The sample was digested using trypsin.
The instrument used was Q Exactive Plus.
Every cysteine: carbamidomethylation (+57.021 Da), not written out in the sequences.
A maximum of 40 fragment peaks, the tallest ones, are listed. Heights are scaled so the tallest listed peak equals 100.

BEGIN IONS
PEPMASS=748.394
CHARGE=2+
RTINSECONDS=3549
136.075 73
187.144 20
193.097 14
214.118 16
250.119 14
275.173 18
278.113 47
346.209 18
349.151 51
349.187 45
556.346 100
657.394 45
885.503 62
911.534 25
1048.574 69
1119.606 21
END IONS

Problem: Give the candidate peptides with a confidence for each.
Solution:
1. VGGYAYDLTPLAQK [high]

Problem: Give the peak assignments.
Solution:
m/z 136.075: imm Y
m/z 214.118: b3
m/z 275.173: y2
m/z 278.113: internal GGY
m/z 346.209: y3
m/z 349.151: internal GGYA
m/z 556.346: y5
m/z 657.394: y6
m/z 885.503: y8
m/z 1048.574: y9
m/z 1119.606: y10

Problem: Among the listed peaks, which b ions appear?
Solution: b3.

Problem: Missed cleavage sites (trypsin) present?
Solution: No missed sites.

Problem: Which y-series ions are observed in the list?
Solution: y2, y3, y5, y6, y8, y9 and y10.